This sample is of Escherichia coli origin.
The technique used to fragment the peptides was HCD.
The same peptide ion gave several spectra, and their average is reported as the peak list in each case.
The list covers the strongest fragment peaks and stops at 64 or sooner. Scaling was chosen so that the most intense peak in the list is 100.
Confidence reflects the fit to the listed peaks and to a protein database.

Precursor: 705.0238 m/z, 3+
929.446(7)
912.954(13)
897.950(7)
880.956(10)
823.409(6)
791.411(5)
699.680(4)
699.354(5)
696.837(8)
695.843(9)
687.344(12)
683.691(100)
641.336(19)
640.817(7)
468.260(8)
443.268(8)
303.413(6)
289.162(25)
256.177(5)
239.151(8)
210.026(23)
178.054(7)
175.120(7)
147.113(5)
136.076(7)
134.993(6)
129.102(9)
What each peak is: 683.69 -> precursor-CH4SO+++ | 289.16 -> y(3) | 641.34 -> y(12)-H2O++ | 912.95 -> b(16)++ | 443.27 -> y(8)++ | 239.15 -> b(2)-NH3 | 468.26 -> b(4) | 175.12 -> y(1) | 929.45 -> y(17)++ | 823.41 -> y(15)++ | 791.41 -> y(15)-CH4SO++ | 256.18 -> b(2) | 699.35 -> precursor-NH3+++ | 699.68 -> precursor-NH3+++ iso1
Likeliest peptide: VRPDM(+15.99)AQNNADRLVIDGGR
Certainty: probable
Calculated monoisotopic mass: 2112.0494 Da
Explained intensity: 65%
Protein: Antigen 43 (flu, P39180)
Residues whose order the peaks leave open: V1-R2, P3-D4, M5-D11, R12-D16